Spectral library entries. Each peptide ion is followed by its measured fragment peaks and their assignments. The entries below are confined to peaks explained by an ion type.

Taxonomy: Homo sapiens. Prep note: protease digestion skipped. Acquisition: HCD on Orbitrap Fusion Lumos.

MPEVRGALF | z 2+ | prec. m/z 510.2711
> 120.081[15] [F immonium]
> 166.086[23] [y1]
> 199.108[3] [internal-PE-CO]
> 201.106[5] [a2]
> 201.123[2] [internal-EV-CO]
> 227.103[3] [internal-PE]
> 229.101[3] [b2]
> 229.118[2] [internal-EV]
> 279.170[4] [y2]
> 358.143[3] [b3]
> 371.189[3] [b7 2+]
> 427.731[2] [b8 2+]
> 435.745[3] [y8-H2O 2+]
> 444.750[73] [y8 2+]
> 482.272[2] [internal-PEVR]
> 563.330[4] [y5]
> 610.331[9] [internal-PEVRGA]
> 613.309[1] [b5]
> 662.399[22] [y6]
> 713.376[3] [a7]
> 741.370[8] [b7]
> 773.429[3] [y7-H2O]
> 791.441[40] [y7]
> 826.461[6] [a8]
> 854.455[13] [b8]
> 870.482[1] [y8-H2O]
> 888.494[100] [y8]
How sure: 99%

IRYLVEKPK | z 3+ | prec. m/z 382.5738
> 112.087[5] [R-NH3 immonium]
> 129.102[63] [y1-H2O]
> 130.086[6] [y1-NH3]
> 136.076[35] [Y immonium]
> 147.113[15] [y1]
> 226.155[32] [y2-H2O]
> 227.139[5] [y2-NH3]
> 242.150[5] [y4-H2O 2+]
> 244.166[100] [y2]
> 253.166[31] [b2-NH3]
> 270.192[38] [b2]
> 372.262[14] [y3]
> 405.261[29] [a3]
> 416.231[6] [b3-NH3]
> 433.255[58] [b3]
> 483.292[16] [y4-H2O]
> 501.303[34] [y4]
> 516.814[5] [y8 2+]
> 517.313[5] [y8 2+ M+1]
> 518.345[41] [a4]
> 546.340[77] [b4]
> 600.372[19] [y5]
> 617.412[11] [a5]
> 645.408[12] [b5]
> 746.458[5] [a6]
> 774.454[8] [b6]
> 902.544[6] [b7]
How sure: 99%

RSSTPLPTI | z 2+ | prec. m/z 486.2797
> 132.102[4] [y1]
> 171.113[8] [internal-TP-CO]
> 181.097[2] [internal-TP-H2O]
> 199.108[16] [internal-TP]
> 233.150[7] [y2]
> 256.135[3] [b5-H2O 2+]
> 265.140[3] [b5 2+]
> 312.192[11] [y3-H2O]
> 330.202[29] [y3]
> 370.208[2] [b7 2+]
> 414.209[2] [b4-H2O]
> 432.220[10] [b4]
> 477.275[3] [p-H2O 2+]
> 529.272[2] [b5]
> 614.362[49] [a6]
> 625.329[1] [b6-NH3]
> 642.357[100] [b6]
> 812.463[3] [a8]
> 822.447[5] [b8-H2O]
> 840.458[9] [b8]
How sure: 99%

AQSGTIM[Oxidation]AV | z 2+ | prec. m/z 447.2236
> 118.086[62] [y1]
> 172.108[8] [a2]
> 183.076[78] [b2-NH3]
> 189.123[86] [y2]
> 200.103[100] [b2]
> 228.097[13] [internal-SGT-H2O]
> 246.109[18] [internal-SGT]
> 272.160[19] [y3-CH4SO]
> 287.135[16] [b3]
> 318.148[16] [y3-H2O]
> 332.163[12] [internal-IM[Oxidation]A]
> 336.159[56] [y3]
> 359.191[17] [internal-SGTI]
> 427.194[18] [b5-H2O]
> 445.204[16] [b5]
> 530.293[10] [a6]
> 540.278[70] [b6-H2O]
> 543.310[7] [y6-CH4SO]
> 558.288[48] [b6]
> 630.346[38] [y7-CH4SO]
> 641.326[11] [b7-CH4SO]
> 687.314[24] [b7-H2O]
> 694.346[7] [y7]
> 705.324[15] [b7]
> 758.347[8] [b8-H2O]
> 776.360[7] [b8]
How sure: 99%

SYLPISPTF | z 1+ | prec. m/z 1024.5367
> 223.107[28] [a2]
> 249.123[18] [y2-H2O]
> 251.103[25] [b2]
> 267.133[26] [y2]
> 280.165[26] [internal-PIS-H2O]
> 298.175[78] [internal-PIS]
> 346.177[13] [y3-H2O]
> 364.186[100] [b3]
> 451.217[52] [y4]
> 461.237[21] [b4]
> 661.355[38] [b6]
How sure: 99%